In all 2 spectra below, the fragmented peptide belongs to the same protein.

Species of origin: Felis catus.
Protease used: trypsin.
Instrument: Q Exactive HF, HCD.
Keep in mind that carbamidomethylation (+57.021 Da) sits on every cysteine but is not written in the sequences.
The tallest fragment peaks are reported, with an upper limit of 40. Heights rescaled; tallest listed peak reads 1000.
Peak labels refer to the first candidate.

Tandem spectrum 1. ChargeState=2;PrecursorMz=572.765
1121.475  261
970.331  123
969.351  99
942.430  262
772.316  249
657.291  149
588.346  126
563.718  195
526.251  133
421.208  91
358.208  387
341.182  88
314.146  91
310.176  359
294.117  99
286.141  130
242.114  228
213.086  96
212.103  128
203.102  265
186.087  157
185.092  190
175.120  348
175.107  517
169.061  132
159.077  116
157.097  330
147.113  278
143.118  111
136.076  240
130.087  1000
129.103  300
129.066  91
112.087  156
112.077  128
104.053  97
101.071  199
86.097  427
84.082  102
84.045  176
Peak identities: 130.087 [y(1)-NH3], 175.107 [a(2)], 86.097 [imm(L/I)], 310.176 [y(2)], 129.103 [y(1)-H2O], 147.113 [y(1)], 203.102 [b(2)], 942.430 [y(8)], 772.316 [y(6)], 136.076 [imm(Y)], 242.114 [b(3)-H2O], 185.092 [b(2)-H2O], 84.045 [imm(E-H2O)], 657.291 [y(5)], 526.251 [y(4)], 286.141 [internal-GLD], 159.077 [internal-TG], 84.082 [imm(K-NH3)], 104.053 [imm(M)], 421.208 [y(3)-H2O]
What it could be:
* TTGLDMSEYK, near certain

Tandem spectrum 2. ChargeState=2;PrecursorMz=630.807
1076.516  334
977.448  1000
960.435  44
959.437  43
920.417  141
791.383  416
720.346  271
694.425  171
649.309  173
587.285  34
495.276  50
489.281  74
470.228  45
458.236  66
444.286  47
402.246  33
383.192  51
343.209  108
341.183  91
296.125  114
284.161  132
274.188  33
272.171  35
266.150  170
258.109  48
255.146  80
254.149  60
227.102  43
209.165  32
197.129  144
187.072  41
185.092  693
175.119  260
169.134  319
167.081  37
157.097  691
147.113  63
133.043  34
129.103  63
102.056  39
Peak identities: 977.448 [y(9)], 185.092 [b(2)], 157.097 [a(2)], 791.383 [y(7)], 1076.516 [y(10)], 169.134 [internal-PV-CO], 720.346 [y(6)], 175.119 [y(1)], 649.309 [y(5)], 266.150 [b(3)-H2O], 197.129 [internal-PV], 284.161 [b(3)], 341.183 [b(4)], 489.281 [y(4)], 254.149 [internal-PVG], 383.192 [internal-PVGE], 258.109 [internal-GEA], 470.228 [b(5)], 960.435 [y(9)-H2O isotope], 959.437 [y(9)-H2O], 187.072 [internal-GE], 102.056 [imm(E)], 167.081 [b(2)-H2O], 133.043 [imm(C(cam))], 587.285 [y(11)++], 402.246 [y(3)], 274.188 [y(2)]
What it could be:
* SPVGEAACSQVR, near certain

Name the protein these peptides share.
Reticulon (RTN3, A0ABI8AGP9).

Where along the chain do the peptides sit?
TTGLDMSEYK (361-370), SPVGEAACSQVR (574-585).

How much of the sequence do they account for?
22 of the 1040 residues, or 2%.